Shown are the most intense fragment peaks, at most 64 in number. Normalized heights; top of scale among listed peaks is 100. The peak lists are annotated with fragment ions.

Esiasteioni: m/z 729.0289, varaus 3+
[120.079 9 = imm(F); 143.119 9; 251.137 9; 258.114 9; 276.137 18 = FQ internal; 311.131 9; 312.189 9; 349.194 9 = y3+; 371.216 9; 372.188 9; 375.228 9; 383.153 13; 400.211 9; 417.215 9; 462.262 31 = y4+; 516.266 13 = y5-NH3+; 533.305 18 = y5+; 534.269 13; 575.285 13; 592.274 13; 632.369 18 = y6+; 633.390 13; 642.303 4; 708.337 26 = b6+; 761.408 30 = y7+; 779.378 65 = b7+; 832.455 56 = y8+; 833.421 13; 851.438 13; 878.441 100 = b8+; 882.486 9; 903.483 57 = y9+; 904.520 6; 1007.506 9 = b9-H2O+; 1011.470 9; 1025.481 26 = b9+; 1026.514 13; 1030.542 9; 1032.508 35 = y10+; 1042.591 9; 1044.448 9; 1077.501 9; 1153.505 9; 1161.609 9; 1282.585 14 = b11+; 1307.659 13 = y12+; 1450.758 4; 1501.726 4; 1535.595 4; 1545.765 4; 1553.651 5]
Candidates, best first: {"LHDNVEAVFQEAAEVALSSR": "very high, 99%"}
Mods: none | Calculated mass: 2184.0811 Da | Precursor error: -7.4 ppm | Explained intensity: 65% | Bonds covered: 12 of 19 | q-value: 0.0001 | Precursor neutral mass: 2184.065 Da

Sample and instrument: enzyme=trypsin.